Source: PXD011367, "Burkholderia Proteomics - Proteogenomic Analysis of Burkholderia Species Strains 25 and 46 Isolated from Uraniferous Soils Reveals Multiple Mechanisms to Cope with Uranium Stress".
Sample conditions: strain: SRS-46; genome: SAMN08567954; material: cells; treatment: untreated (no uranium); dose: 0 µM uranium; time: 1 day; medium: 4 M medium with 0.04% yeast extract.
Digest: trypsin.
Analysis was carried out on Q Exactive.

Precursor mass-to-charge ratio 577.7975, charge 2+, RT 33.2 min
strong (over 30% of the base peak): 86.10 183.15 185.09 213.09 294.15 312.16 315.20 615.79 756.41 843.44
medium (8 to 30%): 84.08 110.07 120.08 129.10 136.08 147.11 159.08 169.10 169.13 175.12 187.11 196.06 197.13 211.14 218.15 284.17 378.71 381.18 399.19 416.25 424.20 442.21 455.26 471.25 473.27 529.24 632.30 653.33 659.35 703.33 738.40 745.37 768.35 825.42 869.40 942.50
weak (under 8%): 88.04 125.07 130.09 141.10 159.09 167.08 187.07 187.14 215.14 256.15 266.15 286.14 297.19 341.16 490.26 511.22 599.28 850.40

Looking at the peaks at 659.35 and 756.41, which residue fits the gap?
The gap amounts to 97.06; the matching residue is proline (P) at residue mass 97.05.

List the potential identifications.
DPVSPWGTPAK
Conf.: 0.99

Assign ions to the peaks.
84.08 [imm(K-NH3)] | 88.04 [a1] | 129.10 [y1-H2O] | 130.09 [y1-NH3] | 141.10 [PA-CO internal] | 147.11 [y1] | 159.08 [GT internal] | 159.09 [imm(W)] | 169.10 [PA internal] | 169.13 [PV-CO internal] | 185.09 [a2] | 187.11 [VS internal] | 197.13 [PV internal] | 213.09 [b2] | 218.15 [y2] | 294.15 [b3-H2O] | 297.19 [y3-H2O] | 312.16 [b3] | 315.20 [y3] | 341.16 [PWG internal] | 378.71 [y7++] | 381.18 [b4-H2O] | 399.19 [b4] | 416.25 [y4] | 442.21 [PWGT internal] | 455.26 [y5-H2O] | 473.27 [y5] | 659.35 [y6] | 738.40 [y7-H2O] | 756.41 [y7] | 825.42 [y8-H2O] | 843.44 [y8] | 942.50 [y9]

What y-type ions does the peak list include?
y1, y2, y3, y4, y5, y6, y7, y8 and y9.

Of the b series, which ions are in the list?
b2, b3 and b4.

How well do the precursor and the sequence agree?
Expected m/z 577.7957; deviation +3.2 ppm.

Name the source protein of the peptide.
Large ribosomal subunit protein uL2 (rplB, A0AA88ZB59, Burkholderia cepacia), residues 244 to 254; number of other genes with the same peptide: 1.